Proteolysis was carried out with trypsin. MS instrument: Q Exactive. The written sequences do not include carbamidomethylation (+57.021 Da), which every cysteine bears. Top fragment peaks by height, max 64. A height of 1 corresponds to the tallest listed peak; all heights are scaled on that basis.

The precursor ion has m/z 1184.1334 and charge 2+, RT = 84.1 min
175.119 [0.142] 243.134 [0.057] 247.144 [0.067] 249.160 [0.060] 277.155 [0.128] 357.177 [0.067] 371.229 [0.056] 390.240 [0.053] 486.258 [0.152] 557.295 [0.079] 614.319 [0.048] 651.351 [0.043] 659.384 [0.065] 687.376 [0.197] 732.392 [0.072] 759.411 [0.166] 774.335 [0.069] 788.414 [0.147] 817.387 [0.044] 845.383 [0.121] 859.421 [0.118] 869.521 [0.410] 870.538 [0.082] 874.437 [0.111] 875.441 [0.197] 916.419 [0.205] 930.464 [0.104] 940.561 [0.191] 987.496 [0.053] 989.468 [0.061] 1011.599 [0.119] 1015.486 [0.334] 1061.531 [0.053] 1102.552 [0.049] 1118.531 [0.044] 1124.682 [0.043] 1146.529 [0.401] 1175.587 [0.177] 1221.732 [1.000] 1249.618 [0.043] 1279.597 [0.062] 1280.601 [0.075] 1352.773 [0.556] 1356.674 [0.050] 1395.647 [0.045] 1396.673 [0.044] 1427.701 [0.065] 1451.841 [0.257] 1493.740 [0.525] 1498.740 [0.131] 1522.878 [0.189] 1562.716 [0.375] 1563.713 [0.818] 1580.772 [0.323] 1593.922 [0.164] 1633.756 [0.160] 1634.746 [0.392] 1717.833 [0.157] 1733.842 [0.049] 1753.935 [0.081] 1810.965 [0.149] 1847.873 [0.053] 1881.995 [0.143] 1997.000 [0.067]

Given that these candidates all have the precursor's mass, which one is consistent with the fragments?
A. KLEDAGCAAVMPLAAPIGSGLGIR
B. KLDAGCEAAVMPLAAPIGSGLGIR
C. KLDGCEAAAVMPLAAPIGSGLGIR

Select A (KLEDAGCAAVMPLAAPIGSGLGIR).

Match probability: 99%
Assignments:
- y1, 175.119
- y7, 659.384
- y9, 869.521
- y10, 940.561
- y11, 1011.599
- y12, 1124.682
- y13, 1221.732
- y14, 1352.773
- y15, 1451.841
- y16, 1522.878
- y17, 1593.922
- y18, 1753.935
- y19, 1810.965
- y20, 1881.995
- b3, 371.229
- b4, 486.258
- b5, 557.295
- b6, 614.319
- b8, 845.383
- b9, 916.419
- b10, 1015.486
- b11, 1146.529
- b13, 1356.674
- b14, 1427.701
- b15, 1498.740
- a8, 817.387
- a10, 987.496
- a11, 1118.531
- internal-LE, 243.134
Apparently also in the isolation window: VFIGAYHSPFFLDDAQGTLNR (2+), giving b2 247.144, b6 651.351, y7 759.411, b7 788.414, y8 874.437, b8 875.441, y9 989.468, y10 1102.552, y11 1249.618, y13 1493.740, y14 1580.772, y15 1717.833